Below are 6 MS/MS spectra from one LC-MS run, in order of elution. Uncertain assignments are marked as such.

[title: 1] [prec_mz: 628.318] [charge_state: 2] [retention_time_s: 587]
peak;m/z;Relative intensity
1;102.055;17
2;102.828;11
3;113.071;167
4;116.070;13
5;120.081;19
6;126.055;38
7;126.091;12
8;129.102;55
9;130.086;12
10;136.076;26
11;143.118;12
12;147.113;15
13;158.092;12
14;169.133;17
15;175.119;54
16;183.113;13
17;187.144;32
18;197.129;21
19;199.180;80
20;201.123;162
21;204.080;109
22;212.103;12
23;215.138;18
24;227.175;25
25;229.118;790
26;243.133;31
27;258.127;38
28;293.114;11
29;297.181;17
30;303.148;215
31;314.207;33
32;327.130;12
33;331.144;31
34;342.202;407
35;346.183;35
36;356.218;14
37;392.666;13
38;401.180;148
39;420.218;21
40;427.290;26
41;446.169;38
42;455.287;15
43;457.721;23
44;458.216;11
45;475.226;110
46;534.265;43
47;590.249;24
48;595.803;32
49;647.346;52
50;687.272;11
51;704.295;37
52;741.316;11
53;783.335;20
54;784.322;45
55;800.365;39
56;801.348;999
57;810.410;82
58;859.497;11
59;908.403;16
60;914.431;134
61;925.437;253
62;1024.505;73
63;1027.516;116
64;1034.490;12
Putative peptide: VEIIPNDQ(+0.98)GNR
Posterior probability: 95%
Other candidates: VEIIPNDQGN(+0.98)R (5%)
Marked peaks under the best match:
* 102.055 = Imm-E
* 158.092 = y1-17
* 175.119 = y1
* 199.180 = internal-II-28
* 201.123 = a2
* 212.103 = internal-PN
* 215.138 = internal-EI-28
* 227.175 = internal-II
* 229.118 = b2
* 243.133 = internal-EI
* 314.207 = a3
* 327.130 = internal-PND
* 342.202 = b3
* 346.183 = y3
* 356.218 = internal-EII
* 392.666 = y7-17^2+
* 401.180 = y7^2+
* 427.290 = a4
* 455.287 = b4
* 457.721 = y8^2+
* 475.226 = y4
* 590.249 = y5
* 687.272 = y6-17
* 704.295 = y6
* 783.335 = y7-18
* 784.322 = y7-17
* 801.348 = y7
* 914.431 = y8
* 1027.516 = y9

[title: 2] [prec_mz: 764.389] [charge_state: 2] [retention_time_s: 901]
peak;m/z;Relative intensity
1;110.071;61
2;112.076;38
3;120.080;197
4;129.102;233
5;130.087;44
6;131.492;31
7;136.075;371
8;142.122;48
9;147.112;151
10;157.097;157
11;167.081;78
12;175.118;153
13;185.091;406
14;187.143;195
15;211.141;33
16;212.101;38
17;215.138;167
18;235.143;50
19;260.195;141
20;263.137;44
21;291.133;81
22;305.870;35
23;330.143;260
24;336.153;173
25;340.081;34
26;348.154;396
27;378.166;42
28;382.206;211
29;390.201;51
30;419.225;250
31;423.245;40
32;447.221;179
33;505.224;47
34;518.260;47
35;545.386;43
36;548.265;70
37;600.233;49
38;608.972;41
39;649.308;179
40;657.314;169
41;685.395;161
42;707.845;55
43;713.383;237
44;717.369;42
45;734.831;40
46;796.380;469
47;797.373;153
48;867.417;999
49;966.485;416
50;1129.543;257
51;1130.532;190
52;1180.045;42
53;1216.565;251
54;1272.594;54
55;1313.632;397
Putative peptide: ITPSYVAFTETE(+14.02)R
Posterior probability: 85%
Marked peaks:
* 120.080 = Imm-F
* 136.075 = Imm-Y
* 157.097 = internal-PS-28
* 167.081 = internal-PS-18
* 175.118 = y1
* 185.091 = internal-PS
* 187.143 = a2
* 215.138 = b2
* 235.143 = internal-YV-28
* 263.137 = internal-YV
* 330.143 = internal-PSY-18
* 348.154 = internal-PSY
* 378.166 = internal-FTE
* 419.225 = y3
* 447.221 = internal-PSYV
* 518.260 = internal-PSYVA
* 548.265 = y4
* 649.308 = y5
* 657.314 = y11^2+
* 707.845 = y12^2+
* 796.380 = y6
* 867.417 = y7
* 966.485 = y8
* 1129.543 = y9
* 1313.632 = y11

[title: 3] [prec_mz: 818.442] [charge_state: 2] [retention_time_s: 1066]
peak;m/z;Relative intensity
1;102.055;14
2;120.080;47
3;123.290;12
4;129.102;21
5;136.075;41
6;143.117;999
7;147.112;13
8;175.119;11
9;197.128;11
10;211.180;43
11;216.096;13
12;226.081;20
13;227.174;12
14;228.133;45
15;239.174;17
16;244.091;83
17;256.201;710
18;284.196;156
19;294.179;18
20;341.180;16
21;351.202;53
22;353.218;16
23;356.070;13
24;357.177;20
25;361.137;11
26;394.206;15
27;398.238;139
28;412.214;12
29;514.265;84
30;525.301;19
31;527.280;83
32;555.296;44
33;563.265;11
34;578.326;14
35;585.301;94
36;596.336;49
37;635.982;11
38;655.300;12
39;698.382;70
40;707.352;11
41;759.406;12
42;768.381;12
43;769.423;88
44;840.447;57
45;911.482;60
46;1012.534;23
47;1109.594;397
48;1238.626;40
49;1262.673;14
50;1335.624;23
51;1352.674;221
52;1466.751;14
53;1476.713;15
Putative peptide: (+57.02)-IINEPTAAALAYGFK
Posterior probability: 70%
Marked peaks:
* 102.055 = Imm-E
* 120.080 = Imm-F
* 129.102 = y1-18
* 136.075 = Imm-Y
* 143.117 = a1
* 147.112 = y1
* 216.096 = internal-NE-28
* 226.081 = internal-NE-18
* 228.133 = internal-IN
* 244.091 = internal-NE
* 256.201 = a2
* 284.196 = b2
* 294.179 = y2
* 341.180 = internal-PTAA
* 351.202 = y3
* 357.177 = internal-INE
* 398.238 = b3
* 412.214 = y8-17^2+
* 514.265 = y4
* 525.301 = internal-PTAAAL
* 527.280 = b4
* 555.296 = y11^2+
* 585.301 = y5
* 698.382 = y6
* 769.423 = y7
* 840.447 = y8
* 911.482 = y9
* 1012.534 = y10
* 1109.594 = y11
* 1238.626 = y12
* 1352.674 = y13

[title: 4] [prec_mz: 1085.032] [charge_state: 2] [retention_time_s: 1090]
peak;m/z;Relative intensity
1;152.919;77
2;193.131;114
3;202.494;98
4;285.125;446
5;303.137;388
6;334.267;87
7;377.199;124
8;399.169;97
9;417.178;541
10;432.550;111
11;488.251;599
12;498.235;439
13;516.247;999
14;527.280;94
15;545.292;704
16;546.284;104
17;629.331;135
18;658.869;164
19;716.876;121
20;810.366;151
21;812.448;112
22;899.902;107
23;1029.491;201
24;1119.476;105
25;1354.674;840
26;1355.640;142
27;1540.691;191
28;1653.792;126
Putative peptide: (+42.01)-IM(+15.99)NVIGEPIDGC(+57.02)GPIPATEK
Posterior probability: 40%
Marked peaks:
* 285.125 = b2-18
* 303.137 = b2
* 377.199 = y3
* 399.169 = b3-18
* 417.178 = b3
* 488.251 = a4
* 498.235 = b4-18
* 516.247 = b4
* 527.280 = y5-18
* 545.292 = y5
* 629.331 = b5
* 812.448 = y8
* 1029.491 = y10
* 1354.674 = y13
* 1653.792 = y16

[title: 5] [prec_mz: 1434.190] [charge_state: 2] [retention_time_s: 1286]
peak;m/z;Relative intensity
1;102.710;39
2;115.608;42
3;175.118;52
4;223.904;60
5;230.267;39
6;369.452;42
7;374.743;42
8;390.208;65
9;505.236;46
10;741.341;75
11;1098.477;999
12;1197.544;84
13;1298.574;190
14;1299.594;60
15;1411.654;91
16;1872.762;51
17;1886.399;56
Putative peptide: ETAETNLGGPVTDAVITVPAYFDDSQR picked at isotope +1
Posterior probability: 60%
Marked peaks:
* 175.118 = y1
* 390.208 = y3
* 505.236 = y4
* 741.341 = b7-18
* 1098.477 = y9
* 1197.544 = y10

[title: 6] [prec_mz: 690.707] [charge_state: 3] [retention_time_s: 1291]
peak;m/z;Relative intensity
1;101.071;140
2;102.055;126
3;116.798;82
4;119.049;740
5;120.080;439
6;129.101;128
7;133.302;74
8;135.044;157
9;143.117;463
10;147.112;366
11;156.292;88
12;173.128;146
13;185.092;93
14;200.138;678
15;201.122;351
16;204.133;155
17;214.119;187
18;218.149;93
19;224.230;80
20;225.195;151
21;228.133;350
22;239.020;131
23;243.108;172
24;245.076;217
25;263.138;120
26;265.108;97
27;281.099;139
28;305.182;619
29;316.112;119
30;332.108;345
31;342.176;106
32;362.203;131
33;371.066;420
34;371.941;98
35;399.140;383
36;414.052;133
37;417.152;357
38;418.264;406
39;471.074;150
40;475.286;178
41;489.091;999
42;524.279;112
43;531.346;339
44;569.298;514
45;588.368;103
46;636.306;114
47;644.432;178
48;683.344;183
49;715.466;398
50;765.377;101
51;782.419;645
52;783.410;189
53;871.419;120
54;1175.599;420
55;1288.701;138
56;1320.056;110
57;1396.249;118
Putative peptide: (+57.02)-GIQNVNVLSEDEALLLSAK
Posterior probability: 70%
Marked peaks:
* 101.071 = Imm-Q
* 102.055 = Imm-E
* 129.101 = y1-18
* 147.112 = y1
* 200.138 = a2
* 201.122 = y2-17
* 214.119 = internal-NV
* 218.149 = y2
* 228.133 = b2
* 243.108 = internal-QN
* 245.076 = internal-ED
* 305.182 = y3
* 316.112 = internal-DEA
* 332.108 = internal-SED
* 342.176 = internal-QNV
* 418.264 = y4
* 531.346 = y5
* 569.298 = b5
* 644.432 = y6
* 683.344 = b6
* 715.466 = y7
* 765.377 = b7-17
* 782.419 = b7
* 1175.599 = y11
* 1288.701 = y12

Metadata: The study's record names Dictyostelium discoideum and Salmonella enterica subsp. enterica serovar Typhimurium str. 14028S. Sample conditions: fraction: gel slice 4. Digest: trypsin. Fragmentation was carried out by HCD, with Q Exactive as the instrument.